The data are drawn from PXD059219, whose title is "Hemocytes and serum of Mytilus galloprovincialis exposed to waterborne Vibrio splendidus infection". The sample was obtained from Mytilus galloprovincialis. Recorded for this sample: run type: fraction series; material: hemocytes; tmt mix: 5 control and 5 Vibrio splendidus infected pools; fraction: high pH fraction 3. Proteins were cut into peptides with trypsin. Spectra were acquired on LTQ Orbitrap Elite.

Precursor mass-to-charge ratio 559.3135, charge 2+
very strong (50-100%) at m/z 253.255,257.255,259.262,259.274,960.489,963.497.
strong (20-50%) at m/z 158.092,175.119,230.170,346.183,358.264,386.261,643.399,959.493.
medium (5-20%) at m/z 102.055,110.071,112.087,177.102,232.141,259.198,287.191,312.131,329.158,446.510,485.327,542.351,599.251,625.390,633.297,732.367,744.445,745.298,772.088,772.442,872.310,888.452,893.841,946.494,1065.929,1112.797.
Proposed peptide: [+229.1629]-GVVGTENGR
Assignment confidence: 99%
Lower-ranked matches: nothing close
Modifications: a TMT 6/10/11-plex tag on the N-terminus; Mass error: +3.1 ppm; From protein: Transglutaminase-like domain-containing protein (MGAL_10B086807, A0A8B6H439); Location: 256-264; Protein's organism: Mytilus galloprovincialis; Precursor neutral mass: 1116.612 Da
Matched peaks: {"y1": 175.119, "y2": 232.141, "y3": 346.183, "y6": 633.297, "y7": 732.367, "b1": 287.191, "b2": 386.261, "b3": 485.327, "b4": 542.351, "b5": 643.399, "b6": 772.442, "y1-NH3": 158.092, "y3-NH3": 329.158, "b5-H2O": 625.390, "a1": 259.198, "a2": 358.264, "a6": 744.445, "immonium E": 102.055, "immonium R-NH3": 112.087, "whole tag": 230.170}